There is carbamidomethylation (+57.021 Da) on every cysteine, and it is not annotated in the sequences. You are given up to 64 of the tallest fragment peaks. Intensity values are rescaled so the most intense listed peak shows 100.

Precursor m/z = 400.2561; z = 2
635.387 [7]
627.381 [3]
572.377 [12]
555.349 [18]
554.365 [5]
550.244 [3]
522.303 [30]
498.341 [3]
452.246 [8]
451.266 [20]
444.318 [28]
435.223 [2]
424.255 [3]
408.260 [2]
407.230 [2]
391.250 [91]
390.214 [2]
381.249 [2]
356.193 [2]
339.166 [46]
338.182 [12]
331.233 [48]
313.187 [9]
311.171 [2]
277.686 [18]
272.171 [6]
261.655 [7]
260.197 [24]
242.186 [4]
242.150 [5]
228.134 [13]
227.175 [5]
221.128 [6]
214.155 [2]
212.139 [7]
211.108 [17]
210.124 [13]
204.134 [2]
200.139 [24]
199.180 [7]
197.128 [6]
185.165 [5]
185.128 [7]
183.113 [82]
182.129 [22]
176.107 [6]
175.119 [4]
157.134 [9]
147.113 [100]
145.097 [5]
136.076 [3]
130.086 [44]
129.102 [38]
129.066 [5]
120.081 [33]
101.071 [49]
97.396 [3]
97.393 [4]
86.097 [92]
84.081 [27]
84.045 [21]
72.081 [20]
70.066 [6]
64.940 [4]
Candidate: QVQIAIK
How sure: confident
Not ruled out: none
Modified residues: none; Chemical formula: C36H66N10O10; Monoisotopic mass: 798.4963 Da; Precursor error: +1.6 ppm; Share of listed intensity explained: 75%; Taxon: Porites lobata; Measured neutral mass: 798.498 Da; Residues the ladder does not order: Q1-V2
Fragment annotation: y1 147.11, y2 260.20, y3 331.23, y4 444.32, y5 572.38, b2 228.13, b3 356.19, y1-H2O 129.10, y1-NH3 130.09, y2-H2O 242.19, y5-NH3 555.35, b2-H2O 210.12, b2-NH3 211.11, b3-H2O 338.18, b3-NH3 339.17, b4-H2O 451.27, b4-NH3 452.25, b5-H2O 522.30, b6-H2O 635.39, a1 101.07, a2 200.14, p-H2O^2 391.25, int IA-CO 157.13, int IA 185.13, int QI-CO 214.16, int QI 242.15, int QIA 313.19, V immonium 72.08, Q-NH3 immonium 84.05, K-NH3 immonium 84.08, L/I immonium 86.10

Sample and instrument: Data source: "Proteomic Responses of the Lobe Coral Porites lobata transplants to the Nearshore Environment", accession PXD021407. Species of origin: Porites lobata. Conditions of this sample: material: coral fragment; extract: host S9 post-mitochondrial protein fraction, tryptic digest. Proteins were subjected to digestion with trypsin. Fragmentation was carried out by HCD, with Q Exactive as the instrument.